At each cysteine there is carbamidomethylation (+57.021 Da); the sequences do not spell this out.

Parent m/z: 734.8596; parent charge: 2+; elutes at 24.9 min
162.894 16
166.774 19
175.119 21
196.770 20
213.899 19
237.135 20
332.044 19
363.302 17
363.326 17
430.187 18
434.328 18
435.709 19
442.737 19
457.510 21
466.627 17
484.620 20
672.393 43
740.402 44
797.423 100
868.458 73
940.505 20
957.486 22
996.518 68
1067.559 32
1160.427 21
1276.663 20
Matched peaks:
* 175.119 = y1
* 740.402 = y8
* 797.423 = y9
* 868.458 = y10
* 996.518 = y12
* 1067.559 = y13
Ranked matches:
#1 GESGAAGAAGPSGPAGVR (confidence 0.90)
Formula: C59H97N21O23 | Monoisotopic mass: 1467.7066 Da | Bond coverage: 6 of 17 | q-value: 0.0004

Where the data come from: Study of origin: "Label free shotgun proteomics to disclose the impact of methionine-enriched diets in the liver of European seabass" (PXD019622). Organism(s): Dicentrarchus labrax. Conditions of this sample: material: liver; time: 85 days of feeding. Digestion was done with trypsin. Instrument of acquisition: Q Exactive.